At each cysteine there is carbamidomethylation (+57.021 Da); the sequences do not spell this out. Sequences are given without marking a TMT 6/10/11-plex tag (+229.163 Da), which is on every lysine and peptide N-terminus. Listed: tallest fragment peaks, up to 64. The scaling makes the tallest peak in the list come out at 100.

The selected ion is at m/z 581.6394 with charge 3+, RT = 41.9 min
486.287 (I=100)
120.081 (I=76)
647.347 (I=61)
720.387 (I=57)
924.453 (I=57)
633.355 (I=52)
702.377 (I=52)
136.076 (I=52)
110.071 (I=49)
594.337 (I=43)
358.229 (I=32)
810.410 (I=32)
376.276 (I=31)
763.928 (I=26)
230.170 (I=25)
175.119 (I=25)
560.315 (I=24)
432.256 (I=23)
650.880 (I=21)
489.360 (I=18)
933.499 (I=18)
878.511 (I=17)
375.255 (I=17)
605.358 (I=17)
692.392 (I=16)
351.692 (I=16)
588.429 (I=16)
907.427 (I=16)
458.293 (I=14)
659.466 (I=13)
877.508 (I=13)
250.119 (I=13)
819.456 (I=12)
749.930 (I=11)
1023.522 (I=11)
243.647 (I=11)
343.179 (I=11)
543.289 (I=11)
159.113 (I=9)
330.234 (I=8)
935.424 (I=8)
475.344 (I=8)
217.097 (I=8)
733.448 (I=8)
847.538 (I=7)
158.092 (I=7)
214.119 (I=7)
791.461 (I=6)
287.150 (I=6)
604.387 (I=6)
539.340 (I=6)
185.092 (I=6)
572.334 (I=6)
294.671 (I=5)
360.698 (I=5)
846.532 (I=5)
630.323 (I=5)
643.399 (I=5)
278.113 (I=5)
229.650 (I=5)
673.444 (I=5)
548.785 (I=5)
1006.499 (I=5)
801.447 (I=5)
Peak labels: 175.119 -> y1 +R, 432.256 -> y4 +GSL, 560.315 -> y5 +Q, 647.347 -> y6 +S, 810.410 -> y7 +Y, 924.453 -> y8 +N, 1023.522 -> y9 +V, 358.229 -> b2 +GA, 486.287 -> b3 +Q, 633.355 -> b4 +F, 720.387 -> b5 +S, 819.456 -> b6 +V, 933.499 -> b7 +N, 158.092 -> y1-NH3, 543.289 -> y5-NH3, 630.323 -> y6-NH3, 907.427 -> y8-NH3, 1006.499 -> y9-NH3, 702.377 -> b5-H2O, 801.447 -> b6-H2O, 330.234 -> a2, 458.293 -> a3, 605.358 -> a4, 692.392 -> a5, 791.461 -> a6, 214.119 -> int(VN), 250.119 -> int(NY-CO), 278.113 -> int(NY), 120.081 -> imm. F, 136.076 -> imm. Y, 230.170 -> whole tag
Assignment: GAQFSVNYSQGSLR
Confidence: near certain
Runners-up: none
Modified residues: only the fixed ones
Calculated monoisotopic mass: 1741.8950 Da
Backbone bonds with an ion: 10 of 13
Protein match: Quinone oxidoreductase-like protein 2 (Cryzl2, Q3UNZ8)
Position in protein: 209-222
Observed mass: 1741.896 Da
Residues whose order the peaks leave open: G1-A2, G11-L13

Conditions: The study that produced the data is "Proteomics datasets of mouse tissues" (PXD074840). This one is from Mus musculus. Sample conditions: strain: C57BL/6N; sex: male and female mixed in TMT set. The peptides come from proteins digested with trypsin. Mass spectrometer Orbitrap Exploris 240, fragmentation HCD.